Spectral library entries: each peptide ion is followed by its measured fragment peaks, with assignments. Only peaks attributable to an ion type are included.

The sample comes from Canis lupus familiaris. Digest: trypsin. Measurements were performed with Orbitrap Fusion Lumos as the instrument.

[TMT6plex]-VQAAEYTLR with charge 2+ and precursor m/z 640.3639
<peaks>
102.055 = 26 immonium E
112.087 = 18 immonium R-17
136.076 = 218 immonium Y
158.093 = 113 y1-17
175.119 = 672 y1
200.103 = 39 internal QA
215.139 = 60 internal TL
230.171 = 918 intact tag
237.123 = 25 internal YT-28
247.108 = 43 internal YT-18
265.119 = 35 internal YT
271.141 = 23 internal QAA
271.177 = 143 y2-17
288.203 = 87 y2
301.244 = 396 a1
329.239 = 394 b1
372.225 = 91 y3-17
376.150 = 25 internal EYT-18
389.252 = 49 y3
394.161 = 16 internal EYT
400.183 = 54 internal QAAE
429.303 = 44 a2
457.298 = 328 b2
467.245 = 21 y8-18^2
500.341 = 85 a3
528.336 = 345 b3
535.290 = 52 y4-17
552.315 = 351 y4
571.375 = 63 a4
599.372 = 406 b4
681.359 = 53 y5
700.421 = 135 a5
711.389 = 17 b5-17
728.415 = 999 b5
752.394 = 138 y6
823.432 = 281 y7
863.482 = 71 a6
891.479 = 445 b6
933.481 = 103 y8-18
951.491 = 583 y8
964.533 = 56 a7
974.516 = 222 b7-18
992.527 = 311 b7
1087.596 = 29 b8-18
</peaks>
How sure: confident

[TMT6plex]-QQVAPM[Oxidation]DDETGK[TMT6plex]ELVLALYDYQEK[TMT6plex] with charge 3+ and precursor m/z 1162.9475
<peaks>
230.170 = 853 intact tag
330.234 = 189 a1
358.229 = 686 b1
376.275 = 541 y1
458.294 = 314 a2
486.288 = 999 b2
505.318 = 215 y2
557.360 = 571 a3
585.356 = 753 b3
633.376 = 188 y3
656.394 = 800 b4
796.443 = 557 y4
911.471 = 329 y5
1074.534 = 357 y6
1258.650 = 224 y8
1371.726 = 423 y9
</peaks>
How sure: confident